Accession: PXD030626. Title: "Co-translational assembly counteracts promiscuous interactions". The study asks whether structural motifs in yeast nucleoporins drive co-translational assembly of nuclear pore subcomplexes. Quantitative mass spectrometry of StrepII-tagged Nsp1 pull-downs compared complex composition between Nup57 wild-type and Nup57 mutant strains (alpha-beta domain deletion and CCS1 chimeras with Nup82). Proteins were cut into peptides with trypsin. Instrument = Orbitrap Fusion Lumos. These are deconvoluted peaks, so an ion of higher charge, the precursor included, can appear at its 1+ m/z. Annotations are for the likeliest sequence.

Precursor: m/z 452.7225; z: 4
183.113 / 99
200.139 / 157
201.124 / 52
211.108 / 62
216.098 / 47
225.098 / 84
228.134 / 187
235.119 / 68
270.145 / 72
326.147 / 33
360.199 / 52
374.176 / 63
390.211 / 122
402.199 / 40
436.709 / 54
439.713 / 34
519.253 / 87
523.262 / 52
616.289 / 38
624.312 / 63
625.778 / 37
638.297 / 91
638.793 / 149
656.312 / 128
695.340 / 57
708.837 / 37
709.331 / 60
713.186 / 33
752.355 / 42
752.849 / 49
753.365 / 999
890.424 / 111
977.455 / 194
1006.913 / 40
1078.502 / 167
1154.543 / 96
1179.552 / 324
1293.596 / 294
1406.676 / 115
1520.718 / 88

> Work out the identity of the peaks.
390.211: y4
519.253: y5
656.312: y6
753.365: y7
890.424: y8
977.455: y9
1078.502: y10
1179.552: y11
1293.596: y12
1406.676: y13
1520.718: y14
402.199: b4
638.297: y6-H2O
436.709: y8-H2O^2
638.793: y12-NH3^2
752.355: y14-NH3^2
270.145: b3-H2O
183.113: int. SL-H2O
200.139: int. LN-CO
201.124: int. SL
216.098: int. NT
225.098: int. SH
228.134: int. LN
235.119: int. HP
326.147: int. TSH

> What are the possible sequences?
SSLNLNTTSHPHEASGR, 99%

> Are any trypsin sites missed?
None.

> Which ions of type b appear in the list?
b4.

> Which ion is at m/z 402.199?
The signal at m/z 402.199 is annotated b4: the first 4 residues (SSLN), charge 1+.